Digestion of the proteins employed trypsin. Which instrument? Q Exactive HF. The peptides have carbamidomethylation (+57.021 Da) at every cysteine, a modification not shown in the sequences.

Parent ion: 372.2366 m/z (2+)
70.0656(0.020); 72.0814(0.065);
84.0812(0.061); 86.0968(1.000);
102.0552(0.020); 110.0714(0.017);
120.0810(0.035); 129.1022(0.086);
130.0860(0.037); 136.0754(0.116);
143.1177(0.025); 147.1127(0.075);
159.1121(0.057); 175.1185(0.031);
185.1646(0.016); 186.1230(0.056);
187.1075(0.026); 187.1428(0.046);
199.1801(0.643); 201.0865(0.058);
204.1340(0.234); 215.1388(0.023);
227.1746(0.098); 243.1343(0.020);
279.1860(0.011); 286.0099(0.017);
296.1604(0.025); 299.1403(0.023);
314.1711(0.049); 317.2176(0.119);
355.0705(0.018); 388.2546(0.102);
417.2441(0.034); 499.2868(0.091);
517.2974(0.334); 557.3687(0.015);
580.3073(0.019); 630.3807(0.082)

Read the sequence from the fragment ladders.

The precursor sits at m/z 372.2366 with charge 2+, so the neutral mass is 742.459 Da.

Starting from water plus a proton (19.018), the y series reads from the C-terminus:
y1 147.1127: +128.0949 = K
y2 204.1340: +57.0213 = G
y3 317.2176: +113.0836 = L/I
y4 388.2546: +71.0370 = A
y5 517.2974: +129.0428 = E
y6 630.3807: +113.0833 = L/I
From the last y ion to the whole peptide (MH+): 113.09 = L/I

The peptide comes out as LIEALGK, calculated mass 742.459 Da. Note that the steps do not separate L from I.

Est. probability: 0.99
Peaks accounted for:
m/z 86.0968: imm L/I
m/z 199.1801: a(2)
m/z 517.2974: y(5)
m/z 204.1340: y(2)
m/z 317.2176: y(3)
m/z 388.2546: y(4)
m/z 227.1746: b(2)
m/z 499.2868: y(5)-H2O
m/z 129.1022: y(1)-H2O
m/z 630.3807: y(6)
m/z 147.1127: y(1)
m/z 84.0812: imm K-NH3
m/z 201.0865: internal EA
m/z 186.1230: y(2)-H2O
m/z 314.1711: internal IEA
m/z 130.0860: y(1)-NH3
m/z 187.1075: y(2)-NH3
m/z 296.1604: internal IEA-H2O
m/z 215.1388: internal IE-CO
m/z 102.0552: imm E
m/z 243.1343: internal IE